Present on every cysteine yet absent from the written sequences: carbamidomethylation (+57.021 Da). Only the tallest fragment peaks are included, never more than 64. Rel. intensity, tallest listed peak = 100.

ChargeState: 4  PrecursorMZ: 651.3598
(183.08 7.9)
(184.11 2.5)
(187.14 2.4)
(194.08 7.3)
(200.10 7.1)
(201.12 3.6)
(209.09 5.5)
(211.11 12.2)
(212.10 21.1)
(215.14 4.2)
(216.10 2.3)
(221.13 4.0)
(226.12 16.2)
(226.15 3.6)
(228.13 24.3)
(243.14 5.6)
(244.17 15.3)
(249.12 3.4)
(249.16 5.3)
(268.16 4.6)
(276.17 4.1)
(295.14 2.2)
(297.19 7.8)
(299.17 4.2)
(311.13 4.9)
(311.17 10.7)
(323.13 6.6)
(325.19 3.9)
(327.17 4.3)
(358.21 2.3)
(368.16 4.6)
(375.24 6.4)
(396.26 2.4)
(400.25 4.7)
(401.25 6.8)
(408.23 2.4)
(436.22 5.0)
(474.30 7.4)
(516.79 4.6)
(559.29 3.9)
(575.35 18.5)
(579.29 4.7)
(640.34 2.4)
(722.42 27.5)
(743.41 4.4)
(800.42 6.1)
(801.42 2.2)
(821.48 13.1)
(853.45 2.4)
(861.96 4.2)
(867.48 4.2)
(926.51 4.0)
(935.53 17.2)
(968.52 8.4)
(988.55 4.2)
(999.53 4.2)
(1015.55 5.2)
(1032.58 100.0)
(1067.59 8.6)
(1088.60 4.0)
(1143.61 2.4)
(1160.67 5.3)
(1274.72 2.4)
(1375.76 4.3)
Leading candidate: VQAQGPGLKEAFTNKPNVFTVVTR at M+1
Probability: 0.90
Mods: none
Chemical formula: C117H189N33O34
Intensity explained: 67%
From protein: Filamin-B (FLNB, O75369)
Taxon: Homo sapiens
Peak identities:
int PN-CO	184.11
int QA	200.10
int TV	201.12
b2-NH3	211.11
int PN	212.10
int TN	216.10
int FT-CO	221.13
int KP	226.15
b2	228.13
int NK	243.14
int FT	249.12
int PGL	268.16
y2	276.17
b3	299.17
int PNV	311.17
int GPGL	325.19
y3-NH3	358.21
y3	375.24
int PGLK	396.26
y4	474.30
y9++	516.79
int PNVFT	559.29
y5	575.35
y6	722.42
y7	821.48
y15-NH3++	853.45
y15++	861.96
y8	935.53
y9-NH3	1015.55
y9	1032.58
y21-NH3++	1143.61
y10	1160.67
y11	1274.72
y12	1375.76

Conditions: In terms of species, the sample is from Homo sapiens. Sample conditions: material: colon mucosa biopsy; clinical group: rheumatoid arthritis, gastrointestinal healthy; method: label-free LC-MS/MS, Q Exactive Plus, positive DDA. The protein sample was treated with trypsin for digestion. Fragmentation mode: HCD.